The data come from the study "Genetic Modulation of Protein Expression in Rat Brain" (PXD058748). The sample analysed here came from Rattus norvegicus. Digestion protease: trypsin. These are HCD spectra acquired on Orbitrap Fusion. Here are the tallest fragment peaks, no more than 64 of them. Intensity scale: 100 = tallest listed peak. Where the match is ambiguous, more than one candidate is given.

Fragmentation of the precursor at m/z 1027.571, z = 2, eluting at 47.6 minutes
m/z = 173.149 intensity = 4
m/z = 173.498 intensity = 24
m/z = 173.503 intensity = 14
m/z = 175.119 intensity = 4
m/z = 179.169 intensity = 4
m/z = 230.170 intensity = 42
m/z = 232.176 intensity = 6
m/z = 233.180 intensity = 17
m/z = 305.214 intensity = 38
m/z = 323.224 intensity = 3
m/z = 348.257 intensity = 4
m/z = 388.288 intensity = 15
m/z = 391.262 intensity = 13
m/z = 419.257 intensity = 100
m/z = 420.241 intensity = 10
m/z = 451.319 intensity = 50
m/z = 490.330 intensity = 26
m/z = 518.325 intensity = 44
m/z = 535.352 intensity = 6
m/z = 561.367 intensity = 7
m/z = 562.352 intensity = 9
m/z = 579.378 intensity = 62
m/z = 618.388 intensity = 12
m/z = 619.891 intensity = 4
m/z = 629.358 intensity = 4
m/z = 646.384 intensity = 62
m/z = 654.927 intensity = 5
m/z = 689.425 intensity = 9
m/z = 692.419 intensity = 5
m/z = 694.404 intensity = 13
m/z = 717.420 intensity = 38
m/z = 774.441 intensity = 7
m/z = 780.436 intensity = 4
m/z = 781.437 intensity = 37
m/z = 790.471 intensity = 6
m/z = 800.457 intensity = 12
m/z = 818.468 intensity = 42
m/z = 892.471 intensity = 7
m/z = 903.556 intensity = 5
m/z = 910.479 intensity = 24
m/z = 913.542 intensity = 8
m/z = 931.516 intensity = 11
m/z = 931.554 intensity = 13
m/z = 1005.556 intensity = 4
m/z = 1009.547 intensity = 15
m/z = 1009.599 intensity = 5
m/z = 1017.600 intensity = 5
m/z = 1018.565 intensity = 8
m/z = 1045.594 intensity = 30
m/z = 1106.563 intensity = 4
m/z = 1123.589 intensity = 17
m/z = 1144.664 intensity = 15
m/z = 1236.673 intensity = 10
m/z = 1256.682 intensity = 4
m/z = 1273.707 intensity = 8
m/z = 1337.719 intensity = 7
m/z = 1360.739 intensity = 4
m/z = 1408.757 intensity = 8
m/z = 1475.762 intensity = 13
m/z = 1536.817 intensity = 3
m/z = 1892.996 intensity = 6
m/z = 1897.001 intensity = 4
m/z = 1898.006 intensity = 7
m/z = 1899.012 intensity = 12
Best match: (+304.21)-NVQATLNVESDQK(+304.21)
Est. probability: 99%
Competing matches: none found
Share of listed intensity explained: 78%
From protein: G-substrate phosphatase inhibitor (Ppp1r17, A6K100)
Protein positions: 53-65
Protein's organism: Rattus norvegicus
Neutral mass: 2053.127 Da
Order not fixed by the main ion series: none
Peak assignments:
m/z = 173.149 intensity = 4 annotation = ?
m/z = 173.498 intensity = 24 annotation = ?
m/z = 173.503 intensity = 14 annotation = ?
m/z = 175.119 intensity = 4 annotation = ?
m/z = 179.169 intensity = 4 annotation = ?
m/z = 230.170 intensity = 42 annotation = ?
m/z = 232.176 intensity = 6 annotation = ?
m/z = 233.180 intensity = 17 annotation = ?
m/z = 305.214 intensity = 38 annotation = intact tag
m/z = 323.224 intensity = 3 annotation = ?
m/z = 348.257 intensity = 4 annotation = ?
m/z = 388.288 intensity = 15 annotation = ?
m/z = 391.262 intensity = 13 annotation = a1
m/z = 419.257 intensity = 100 annotation = b1
m/z = 420.241 intensity = 10 annotation = ?
m/z = 451.319 intensity = 50 annotation = y1
m/z = 490.330 intensity = 26 annotation = a2
m/z = 518.325 intensity = 44 annotation = b2
m/z = 535.352 intensity = 6 annotation = ?
m/z = 561.367 intensity = 7 annotation = y2-H2O
m/z = 562.352 intensity = 9 annotation = y2-NH3
m/z = 579.378 intensity = 62 annotation = y2
m/z = 618.388 intensity = 12 annotation = a3
m/z = 619.891 intensity = 4 annotation = ?
m/z = 629.358 intensity = 4 annotation = b3-NH3
m/z = 646.384 intensity = 62 annotation = b3
m/z = 654.927 intensity = 5 annotation = ?
m/z = 689.425 intensity = 9 annotation = a4
m/z = 692.419 intensity = 5 annotation = ?
m/z = 694.404 intensity = 13 annotation = y3
m/z = 717.420 intensity = 38 annotation = b4
m/z = 774.441 intensity = 7 annotation = ?
m/z = 780.436 intensity = 4 annotation = ?
m/z = 781.437 intensity = 37 annotation = y4
m/z = 790.471 intensity = 6 annotation = a5
m/z = 800.457 intensity = 12 annotation = b5-H2O
m/z = 818.468 intensity = 42 annotation = b5
m/z = 892.471 intensity = 7 annotation = y5-H2O
m/z = 903.556 intensity = 5 annotation = a6
m/z = 910.479 intensity = 24 annotation = y5
m/z = 913.542 intensity = 8 annotation = b6-H2O
m/z = 931.516 intensity = 11 annotation = ?
m/z = 931.554 intensity = 13 annotation = b6
m/z = 1005.556 intensity = 4 annotation = ?
m/z = 1009.547 intensity = 15 annotation = y6
m/z = 1009.599 intensity = 5 annotation = ?
m/z = 1017.600 intensity = 5 annotation = a7
m/z = 1018.565 intensity = 8 annotation = parent-H2O^2
m/z = 1045.594 intensity = 30 annotation = b7
m/z = 1106.563 intensity = 4 annotation = y7-NH3
m/z = 1123.589 intensity = 17 annotation = y7
m/z = 1144.664 intensity = 15 annotation = b8
m/z = 1236.673 intensity = 10 annotation = y8
m/z = 1256.682 intensity = 4 annotation = b9-NH3
m/z = 1273.707 intensity = 8 annotation = b9
m/z = 1337.719 intensity = 7 annotation = y9
m/z = 1360.739 intensity = 4 annotation = b10
m/z = 1408.757 intensity = 8 annotation = y10
m/z = 1475.762 intensity = 13 annotation = b11
m/z = 1536.817 intensity = 3 annotation = y11
m/z = 1892.996 intensity = 6 annotation = ?
m/z = 1897.001 intensity = 4 annotation = ?
m/z = 1898.006 intensity = 7 annotation = ?
m/z = 1899.012 intensity = 12 annotation = ?